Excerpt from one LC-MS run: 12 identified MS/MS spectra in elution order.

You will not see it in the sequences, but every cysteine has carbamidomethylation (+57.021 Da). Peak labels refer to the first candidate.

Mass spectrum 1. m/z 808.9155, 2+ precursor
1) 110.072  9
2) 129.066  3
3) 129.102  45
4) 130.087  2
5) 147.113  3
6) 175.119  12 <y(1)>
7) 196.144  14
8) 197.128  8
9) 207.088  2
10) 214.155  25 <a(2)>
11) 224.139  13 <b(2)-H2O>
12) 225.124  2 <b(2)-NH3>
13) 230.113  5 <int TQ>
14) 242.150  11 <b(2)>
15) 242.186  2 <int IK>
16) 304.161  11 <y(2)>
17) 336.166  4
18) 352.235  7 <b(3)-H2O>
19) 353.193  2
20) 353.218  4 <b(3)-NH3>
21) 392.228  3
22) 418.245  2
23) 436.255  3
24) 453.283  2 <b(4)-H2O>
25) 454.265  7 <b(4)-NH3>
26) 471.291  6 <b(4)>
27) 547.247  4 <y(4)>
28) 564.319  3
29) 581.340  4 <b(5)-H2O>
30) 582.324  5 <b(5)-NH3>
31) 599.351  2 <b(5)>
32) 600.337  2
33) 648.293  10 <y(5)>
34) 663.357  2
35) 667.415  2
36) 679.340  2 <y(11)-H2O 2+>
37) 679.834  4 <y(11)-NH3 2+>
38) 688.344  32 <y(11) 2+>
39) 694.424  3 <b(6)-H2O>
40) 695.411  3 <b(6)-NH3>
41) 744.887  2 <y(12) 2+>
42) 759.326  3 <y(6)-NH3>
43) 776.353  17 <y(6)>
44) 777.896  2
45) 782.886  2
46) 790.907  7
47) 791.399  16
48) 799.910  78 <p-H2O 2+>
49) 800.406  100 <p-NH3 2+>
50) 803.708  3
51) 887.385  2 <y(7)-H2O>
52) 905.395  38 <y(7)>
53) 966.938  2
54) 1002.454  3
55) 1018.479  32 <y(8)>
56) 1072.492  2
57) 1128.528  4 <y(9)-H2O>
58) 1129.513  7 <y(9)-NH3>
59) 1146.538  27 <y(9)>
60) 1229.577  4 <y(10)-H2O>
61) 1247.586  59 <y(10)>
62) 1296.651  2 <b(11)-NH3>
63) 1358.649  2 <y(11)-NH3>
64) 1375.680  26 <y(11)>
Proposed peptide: QIKTQIEQTNEER (prob. 99%)

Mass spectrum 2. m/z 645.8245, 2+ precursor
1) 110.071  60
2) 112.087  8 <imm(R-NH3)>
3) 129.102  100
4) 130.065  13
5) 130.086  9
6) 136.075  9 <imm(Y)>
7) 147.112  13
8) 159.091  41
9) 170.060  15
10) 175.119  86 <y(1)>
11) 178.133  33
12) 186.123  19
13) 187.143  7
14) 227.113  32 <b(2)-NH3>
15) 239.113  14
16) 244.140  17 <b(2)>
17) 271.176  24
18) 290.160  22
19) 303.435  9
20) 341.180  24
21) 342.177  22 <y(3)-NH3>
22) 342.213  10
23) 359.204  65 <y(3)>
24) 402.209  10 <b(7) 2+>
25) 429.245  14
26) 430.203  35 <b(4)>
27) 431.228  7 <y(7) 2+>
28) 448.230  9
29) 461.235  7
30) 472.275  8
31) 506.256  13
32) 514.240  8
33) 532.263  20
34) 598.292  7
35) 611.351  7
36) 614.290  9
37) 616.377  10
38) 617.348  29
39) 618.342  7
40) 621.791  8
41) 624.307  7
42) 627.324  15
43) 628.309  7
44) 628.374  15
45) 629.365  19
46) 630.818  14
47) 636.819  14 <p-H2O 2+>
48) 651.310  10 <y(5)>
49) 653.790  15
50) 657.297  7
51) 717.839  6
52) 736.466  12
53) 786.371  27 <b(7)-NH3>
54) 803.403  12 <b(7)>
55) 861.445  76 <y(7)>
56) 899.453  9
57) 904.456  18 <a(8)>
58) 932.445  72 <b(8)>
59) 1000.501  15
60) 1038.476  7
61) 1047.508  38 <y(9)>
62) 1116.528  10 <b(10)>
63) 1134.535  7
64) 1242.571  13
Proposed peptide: SRGEPLYEPSR (prob. 99%)

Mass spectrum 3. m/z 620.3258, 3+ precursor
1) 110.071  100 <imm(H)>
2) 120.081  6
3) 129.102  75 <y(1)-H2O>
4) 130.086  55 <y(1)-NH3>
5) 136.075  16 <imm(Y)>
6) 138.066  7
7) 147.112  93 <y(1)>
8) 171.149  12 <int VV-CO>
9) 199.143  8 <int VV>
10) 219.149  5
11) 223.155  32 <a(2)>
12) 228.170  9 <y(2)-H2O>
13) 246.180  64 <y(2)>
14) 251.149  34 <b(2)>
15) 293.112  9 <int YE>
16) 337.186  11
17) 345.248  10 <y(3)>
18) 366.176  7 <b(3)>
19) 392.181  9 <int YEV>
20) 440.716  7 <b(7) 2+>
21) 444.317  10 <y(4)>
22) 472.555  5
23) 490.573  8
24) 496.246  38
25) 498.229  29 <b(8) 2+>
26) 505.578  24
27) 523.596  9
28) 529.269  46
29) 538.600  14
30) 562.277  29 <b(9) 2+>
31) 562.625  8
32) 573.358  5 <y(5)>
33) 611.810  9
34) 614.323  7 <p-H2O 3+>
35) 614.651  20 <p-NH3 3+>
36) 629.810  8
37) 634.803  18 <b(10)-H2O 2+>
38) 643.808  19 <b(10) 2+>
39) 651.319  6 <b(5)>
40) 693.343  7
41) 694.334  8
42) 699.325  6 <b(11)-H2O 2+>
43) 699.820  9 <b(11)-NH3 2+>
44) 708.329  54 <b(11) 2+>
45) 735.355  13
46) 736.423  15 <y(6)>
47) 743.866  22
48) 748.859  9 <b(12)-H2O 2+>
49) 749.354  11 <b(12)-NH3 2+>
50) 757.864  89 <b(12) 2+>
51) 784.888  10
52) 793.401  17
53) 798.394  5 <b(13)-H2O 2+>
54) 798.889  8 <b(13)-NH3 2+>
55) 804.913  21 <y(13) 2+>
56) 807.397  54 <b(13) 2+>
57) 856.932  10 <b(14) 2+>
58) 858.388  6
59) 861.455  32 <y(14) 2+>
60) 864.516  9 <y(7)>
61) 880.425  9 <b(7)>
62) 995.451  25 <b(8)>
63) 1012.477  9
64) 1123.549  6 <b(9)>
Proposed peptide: HLDRETQDKYEVVVK (prob. 99%)

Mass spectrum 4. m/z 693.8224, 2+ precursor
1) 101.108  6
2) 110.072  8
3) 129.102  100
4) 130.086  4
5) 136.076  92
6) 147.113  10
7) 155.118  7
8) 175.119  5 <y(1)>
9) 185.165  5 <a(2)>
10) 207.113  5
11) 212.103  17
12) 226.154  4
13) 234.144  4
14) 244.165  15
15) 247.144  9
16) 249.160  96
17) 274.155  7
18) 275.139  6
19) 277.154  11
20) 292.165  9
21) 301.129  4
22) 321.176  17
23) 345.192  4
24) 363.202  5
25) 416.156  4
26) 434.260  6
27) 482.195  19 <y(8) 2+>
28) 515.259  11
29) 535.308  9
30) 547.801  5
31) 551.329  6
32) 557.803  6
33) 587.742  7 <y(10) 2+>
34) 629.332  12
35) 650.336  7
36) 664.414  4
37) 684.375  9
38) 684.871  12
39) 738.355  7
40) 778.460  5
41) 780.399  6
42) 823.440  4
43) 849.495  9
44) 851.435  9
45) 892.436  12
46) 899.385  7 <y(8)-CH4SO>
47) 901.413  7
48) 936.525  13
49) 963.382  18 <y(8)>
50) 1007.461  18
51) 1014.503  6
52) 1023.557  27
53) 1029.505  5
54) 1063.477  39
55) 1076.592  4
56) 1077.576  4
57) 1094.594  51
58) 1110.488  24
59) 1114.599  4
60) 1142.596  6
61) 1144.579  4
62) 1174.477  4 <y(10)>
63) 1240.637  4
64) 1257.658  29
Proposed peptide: LVPNPGQEDM(+15.99)DR (prob. 90%)

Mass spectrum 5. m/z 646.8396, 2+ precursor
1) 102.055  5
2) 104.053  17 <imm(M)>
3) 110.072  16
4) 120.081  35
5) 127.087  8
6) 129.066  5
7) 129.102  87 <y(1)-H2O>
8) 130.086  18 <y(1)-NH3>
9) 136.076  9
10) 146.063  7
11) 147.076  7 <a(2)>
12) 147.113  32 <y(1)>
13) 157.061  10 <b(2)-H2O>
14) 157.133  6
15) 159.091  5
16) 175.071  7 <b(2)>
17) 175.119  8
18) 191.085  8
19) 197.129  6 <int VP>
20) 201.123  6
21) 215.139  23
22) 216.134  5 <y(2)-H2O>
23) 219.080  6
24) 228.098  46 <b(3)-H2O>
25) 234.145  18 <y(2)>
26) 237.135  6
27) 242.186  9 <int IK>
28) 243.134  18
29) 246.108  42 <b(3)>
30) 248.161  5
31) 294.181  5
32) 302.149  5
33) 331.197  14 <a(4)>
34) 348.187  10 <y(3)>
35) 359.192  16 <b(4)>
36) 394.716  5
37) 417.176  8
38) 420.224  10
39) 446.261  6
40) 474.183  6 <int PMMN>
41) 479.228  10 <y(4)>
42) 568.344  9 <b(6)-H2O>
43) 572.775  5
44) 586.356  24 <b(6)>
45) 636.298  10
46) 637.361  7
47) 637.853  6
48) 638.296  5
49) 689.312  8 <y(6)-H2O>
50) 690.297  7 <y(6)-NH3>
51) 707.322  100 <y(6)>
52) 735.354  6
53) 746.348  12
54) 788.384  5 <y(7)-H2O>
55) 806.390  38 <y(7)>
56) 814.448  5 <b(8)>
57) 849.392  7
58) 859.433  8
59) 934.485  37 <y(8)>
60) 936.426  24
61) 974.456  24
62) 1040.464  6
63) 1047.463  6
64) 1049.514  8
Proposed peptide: SSAIKVPMMNSK (prob. 99%)

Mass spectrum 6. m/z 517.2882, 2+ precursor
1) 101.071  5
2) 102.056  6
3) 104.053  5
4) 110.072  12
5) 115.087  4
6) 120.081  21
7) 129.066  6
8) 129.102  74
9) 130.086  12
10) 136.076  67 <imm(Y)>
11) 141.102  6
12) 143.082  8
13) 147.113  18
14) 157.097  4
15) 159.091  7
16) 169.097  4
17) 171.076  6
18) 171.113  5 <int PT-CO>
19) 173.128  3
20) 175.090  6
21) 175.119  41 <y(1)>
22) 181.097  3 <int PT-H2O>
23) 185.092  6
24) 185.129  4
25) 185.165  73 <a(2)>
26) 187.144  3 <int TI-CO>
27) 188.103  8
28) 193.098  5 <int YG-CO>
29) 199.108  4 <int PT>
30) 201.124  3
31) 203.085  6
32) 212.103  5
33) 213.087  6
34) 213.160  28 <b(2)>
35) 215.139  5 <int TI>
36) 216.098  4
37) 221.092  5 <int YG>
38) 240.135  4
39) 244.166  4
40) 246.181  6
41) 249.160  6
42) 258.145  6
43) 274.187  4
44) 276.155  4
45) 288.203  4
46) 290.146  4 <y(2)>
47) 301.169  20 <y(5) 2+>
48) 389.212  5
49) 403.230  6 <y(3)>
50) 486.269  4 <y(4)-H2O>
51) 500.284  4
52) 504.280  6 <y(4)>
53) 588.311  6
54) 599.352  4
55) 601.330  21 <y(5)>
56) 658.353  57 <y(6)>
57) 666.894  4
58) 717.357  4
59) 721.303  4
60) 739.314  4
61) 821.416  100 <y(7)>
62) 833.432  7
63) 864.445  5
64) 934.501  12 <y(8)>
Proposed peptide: VLYGPTIDR (prob. 99%)

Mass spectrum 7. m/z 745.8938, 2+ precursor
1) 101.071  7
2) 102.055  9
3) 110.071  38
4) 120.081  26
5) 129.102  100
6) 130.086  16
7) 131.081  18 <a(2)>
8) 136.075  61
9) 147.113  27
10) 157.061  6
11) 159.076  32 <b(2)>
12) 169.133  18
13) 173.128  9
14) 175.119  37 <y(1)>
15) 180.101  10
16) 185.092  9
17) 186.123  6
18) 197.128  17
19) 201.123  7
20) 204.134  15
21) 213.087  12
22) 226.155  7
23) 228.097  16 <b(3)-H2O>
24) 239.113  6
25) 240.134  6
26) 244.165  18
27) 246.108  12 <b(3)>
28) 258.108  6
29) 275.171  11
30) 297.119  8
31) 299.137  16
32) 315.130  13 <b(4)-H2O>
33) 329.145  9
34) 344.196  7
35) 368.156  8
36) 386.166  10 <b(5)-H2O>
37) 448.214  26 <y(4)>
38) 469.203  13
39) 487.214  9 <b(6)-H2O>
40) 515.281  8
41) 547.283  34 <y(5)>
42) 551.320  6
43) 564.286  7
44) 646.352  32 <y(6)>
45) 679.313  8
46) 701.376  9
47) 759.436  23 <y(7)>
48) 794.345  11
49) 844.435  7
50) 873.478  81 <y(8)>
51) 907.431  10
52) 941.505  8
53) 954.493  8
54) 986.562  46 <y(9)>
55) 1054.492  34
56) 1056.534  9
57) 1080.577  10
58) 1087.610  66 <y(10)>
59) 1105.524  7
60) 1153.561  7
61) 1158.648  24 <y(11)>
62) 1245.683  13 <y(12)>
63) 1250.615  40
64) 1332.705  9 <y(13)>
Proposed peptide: SASSATINLVVSADR (prob. 99%)

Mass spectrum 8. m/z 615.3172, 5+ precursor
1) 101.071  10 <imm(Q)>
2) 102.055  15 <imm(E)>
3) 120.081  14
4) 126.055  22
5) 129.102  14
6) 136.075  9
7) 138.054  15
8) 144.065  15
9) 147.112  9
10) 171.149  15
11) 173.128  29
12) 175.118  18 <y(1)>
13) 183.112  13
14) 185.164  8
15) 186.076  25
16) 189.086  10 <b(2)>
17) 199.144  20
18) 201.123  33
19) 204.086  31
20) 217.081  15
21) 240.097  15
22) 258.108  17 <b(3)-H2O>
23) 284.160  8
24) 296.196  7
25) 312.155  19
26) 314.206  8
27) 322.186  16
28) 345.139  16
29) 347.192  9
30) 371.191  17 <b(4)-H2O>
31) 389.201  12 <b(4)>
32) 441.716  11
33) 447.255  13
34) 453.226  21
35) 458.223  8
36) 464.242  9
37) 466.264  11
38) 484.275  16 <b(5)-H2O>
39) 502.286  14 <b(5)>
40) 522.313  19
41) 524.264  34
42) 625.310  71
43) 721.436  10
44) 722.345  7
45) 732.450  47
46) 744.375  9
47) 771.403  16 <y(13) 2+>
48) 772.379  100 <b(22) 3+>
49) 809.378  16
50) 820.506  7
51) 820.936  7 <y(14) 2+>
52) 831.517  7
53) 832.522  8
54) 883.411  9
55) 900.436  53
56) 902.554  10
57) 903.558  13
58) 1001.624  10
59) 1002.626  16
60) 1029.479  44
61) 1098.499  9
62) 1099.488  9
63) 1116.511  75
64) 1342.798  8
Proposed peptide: STSIIIMLTDGDANVGESRPEKIQENVR (prob. 90%)

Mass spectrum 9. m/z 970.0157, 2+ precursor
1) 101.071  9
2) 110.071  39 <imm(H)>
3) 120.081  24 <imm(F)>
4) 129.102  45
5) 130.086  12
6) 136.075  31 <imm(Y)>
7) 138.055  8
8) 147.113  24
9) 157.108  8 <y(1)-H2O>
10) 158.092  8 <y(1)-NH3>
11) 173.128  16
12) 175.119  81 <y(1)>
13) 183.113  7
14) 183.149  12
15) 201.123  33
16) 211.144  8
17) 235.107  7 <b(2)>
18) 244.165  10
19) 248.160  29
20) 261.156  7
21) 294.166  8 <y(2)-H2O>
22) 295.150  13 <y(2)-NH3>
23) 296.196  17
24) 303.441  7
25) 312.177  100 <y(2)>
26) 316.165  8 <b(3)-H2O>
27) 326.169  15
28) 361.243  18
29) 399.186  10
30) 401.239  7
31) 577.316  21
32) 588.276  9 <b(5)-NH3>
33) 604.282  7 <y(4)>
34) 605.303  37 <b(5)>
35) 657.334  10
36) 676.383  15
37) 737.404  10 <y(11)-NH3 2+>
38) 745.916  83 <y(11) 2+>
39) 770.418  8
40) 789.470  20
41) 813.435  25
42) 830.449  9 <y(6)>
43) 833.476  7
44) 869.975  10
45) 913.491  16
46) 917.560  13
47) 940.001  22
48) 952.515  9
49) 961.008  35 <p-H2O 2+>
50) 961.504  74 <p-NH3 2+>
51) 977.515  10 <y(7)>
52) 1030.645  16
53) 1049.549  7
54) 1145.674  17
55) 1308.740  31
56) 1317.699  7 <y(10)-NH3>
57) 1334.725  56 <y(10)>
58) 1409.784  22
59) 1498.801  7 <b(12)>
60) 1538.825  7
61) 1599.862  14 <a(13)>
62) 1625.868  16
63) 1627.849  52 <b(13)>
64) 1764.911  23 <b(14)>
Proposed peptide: FSVDRPFLFLIYEHR (prob. 99%)

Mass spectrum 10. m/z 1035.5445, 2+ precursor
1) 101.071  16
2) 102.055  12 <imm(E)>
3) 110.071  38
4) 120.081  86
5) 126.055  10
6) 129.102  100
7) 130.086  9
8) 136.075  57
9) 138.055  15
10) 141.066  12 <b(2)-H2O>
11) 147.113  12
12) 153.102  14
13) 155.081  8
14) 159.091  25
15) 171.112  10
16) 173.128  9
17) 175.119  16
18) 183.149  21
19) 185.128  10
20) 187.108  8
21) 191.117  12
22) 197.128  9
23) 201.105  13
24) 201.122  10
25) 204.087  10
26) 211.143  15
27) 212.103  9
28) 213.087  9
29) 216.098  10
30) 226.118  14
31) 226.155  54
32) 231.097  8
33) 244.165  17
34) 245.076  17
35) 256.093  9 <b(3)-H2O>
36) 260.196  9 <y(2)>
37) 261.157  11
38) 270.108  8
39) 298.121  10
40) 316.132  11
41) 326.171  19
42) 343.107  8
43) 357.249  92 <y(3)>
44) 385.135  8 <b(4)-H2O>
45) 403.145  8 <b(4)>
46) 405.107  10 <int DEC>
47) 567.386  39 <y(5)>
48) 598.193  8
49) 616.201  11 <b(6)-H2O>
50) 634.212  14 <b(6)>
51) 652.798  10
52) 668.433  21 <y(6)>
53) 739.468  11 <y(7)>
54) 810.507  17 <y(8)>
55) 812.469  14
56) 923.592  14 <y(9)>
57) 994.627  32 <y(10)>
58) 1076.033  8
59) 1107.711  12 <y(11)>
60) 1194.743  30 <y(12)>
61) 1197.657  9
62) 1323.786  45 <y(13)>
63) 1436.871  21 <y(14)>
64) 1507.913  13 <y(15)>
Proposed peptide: GTDECAIESIALAATPIPKL (prob. 99%)

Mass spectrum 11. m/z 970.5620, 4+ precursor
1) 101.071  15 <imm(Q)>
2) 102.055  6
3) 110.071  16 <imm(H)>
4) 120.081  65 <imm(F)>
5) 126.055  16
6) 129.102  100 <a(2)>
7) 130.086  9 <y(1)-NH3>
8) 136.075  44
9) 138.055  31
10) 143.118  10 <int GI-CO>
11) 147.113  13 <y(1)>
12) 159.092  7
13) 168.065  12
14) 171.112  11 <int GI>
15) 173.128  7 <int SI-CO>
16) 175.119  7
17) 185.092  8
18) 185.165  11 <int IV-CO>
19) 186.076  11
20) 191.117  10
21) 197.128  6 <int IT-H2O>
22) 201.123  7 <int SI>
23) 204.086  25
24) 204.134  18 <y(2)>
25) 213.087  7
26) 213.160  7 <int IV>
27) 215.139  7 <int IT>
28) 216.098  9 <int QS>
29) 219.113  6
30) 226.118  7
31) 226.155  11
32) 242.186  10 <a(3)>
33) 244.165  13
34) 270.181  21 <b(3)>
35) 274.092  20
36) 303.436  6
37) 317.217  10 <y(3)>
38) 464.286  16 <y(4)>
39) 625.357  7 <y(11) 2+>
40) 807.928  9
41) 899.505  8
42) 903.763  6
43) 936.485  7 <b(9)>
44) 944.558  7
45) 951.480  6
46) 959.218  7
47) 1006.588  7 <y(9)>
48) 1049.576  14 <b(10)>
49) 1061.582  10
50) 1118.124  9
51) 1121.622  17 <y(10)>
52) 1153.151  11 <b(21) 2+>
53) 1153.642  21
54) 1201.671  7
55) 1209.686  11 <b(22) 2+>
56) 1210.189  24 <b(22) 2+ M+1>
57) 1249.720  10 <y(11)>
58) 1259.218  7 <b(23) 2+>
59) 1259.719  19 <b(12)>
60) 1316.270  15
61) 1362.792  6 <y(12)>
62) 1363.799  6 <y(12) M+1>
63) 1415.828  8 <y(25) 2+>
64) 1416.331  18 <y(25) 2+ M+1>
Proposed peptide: VGITSINNHIPLSFNRPFLIAIVLKDTQSIIFLGK (prob. 90%)

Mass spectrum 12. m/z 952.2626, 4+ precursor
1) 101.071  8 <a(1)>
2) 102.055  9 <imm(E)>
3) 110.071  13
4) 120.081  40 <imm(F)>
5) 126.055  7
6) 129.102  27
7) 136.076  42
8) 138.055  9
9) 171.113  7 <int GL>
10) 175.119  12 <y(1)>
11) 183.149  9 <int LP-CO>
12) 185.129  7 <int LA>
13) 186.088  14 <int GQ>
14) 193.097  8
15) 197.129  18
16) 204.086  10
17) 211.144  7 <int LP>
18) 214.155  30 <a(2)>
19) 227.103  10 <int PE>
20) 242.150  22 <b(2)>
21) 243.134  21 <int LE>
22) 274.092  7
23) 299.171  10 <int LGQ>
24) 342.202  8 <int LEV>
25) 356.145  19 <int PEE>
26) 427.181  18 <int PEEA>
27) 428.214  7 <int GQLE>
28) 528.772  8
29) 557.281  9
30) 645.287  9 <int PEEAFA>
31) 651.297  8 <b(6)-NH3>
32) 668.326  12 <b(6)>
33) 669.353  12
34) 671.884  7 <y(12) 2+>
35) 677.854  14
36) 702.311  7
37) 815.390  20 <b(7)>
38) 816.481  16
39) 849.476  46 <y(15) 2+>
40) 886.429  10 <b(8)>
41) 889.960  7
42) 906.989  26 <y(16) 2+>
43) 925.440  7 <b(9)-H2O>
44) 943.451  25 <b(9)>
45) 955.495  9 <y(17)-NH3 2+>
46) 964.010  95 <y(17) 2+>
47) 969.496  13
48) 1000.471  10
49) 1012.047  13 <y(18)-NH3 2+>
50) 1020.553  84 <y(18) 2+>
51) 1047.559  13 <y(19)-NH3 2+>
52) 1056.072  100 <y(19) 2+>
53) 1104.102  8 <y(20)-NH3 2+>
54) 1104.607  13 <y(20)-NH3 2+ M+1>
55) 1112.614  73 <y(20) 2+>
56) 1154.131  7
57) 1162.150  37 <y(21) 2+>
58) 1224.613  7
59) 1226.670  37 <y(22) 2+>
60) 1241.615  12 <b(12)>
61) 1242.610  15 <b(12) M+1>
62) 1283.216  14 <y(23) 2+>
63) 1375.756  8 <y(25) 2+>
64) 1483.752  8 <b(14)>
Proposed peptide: QLPEEAFAGLGQLEVLALNDNQLQELRPGGFLGLR (prob. 98%)

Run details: Protease: trypsin. Which instrument? Q Exactive HF-X.